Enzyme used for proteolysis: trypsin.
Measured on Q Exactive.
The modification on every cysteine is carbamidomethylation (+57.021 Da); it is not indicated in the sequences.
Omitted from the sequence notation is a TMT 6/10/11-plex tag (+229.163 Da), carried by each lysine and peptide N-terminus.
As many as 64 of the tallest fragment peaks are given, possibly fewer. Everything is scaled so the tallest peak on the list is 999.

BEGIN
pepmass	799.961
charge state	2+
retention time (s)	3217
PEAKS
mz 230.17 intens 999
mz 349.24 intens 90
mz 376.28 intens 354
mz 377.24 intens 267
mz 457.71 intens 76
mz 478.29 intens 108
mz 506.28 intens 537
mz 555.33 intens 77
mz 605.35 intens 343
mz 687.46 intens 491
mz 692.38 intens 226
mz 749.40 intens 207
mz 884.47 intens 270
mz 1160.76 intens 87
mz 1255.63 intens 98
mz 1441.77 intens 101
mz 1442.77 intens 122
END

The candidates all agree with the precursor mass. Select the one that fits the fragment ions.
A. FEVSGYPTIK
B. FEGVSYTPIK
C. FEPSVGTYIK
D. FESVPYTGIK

A fits best. Matched b and y ion counts: 7 for A, 5 for B, 3 for C and 4 for D.

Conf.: 99%
Annotated peaks:
m/z 376.28: y1 +K
m/z 687.46: y4 +PTI
m/z 377.24: b1 +F
m/z 506.28: b2 +E
m/z 605.35: b3 +V
m/z 692.38: b4 +S
m/z 749.40: b5 +G
m/z 349.24: a1
m/z 478.29: a2
m/z 230.17: whole tag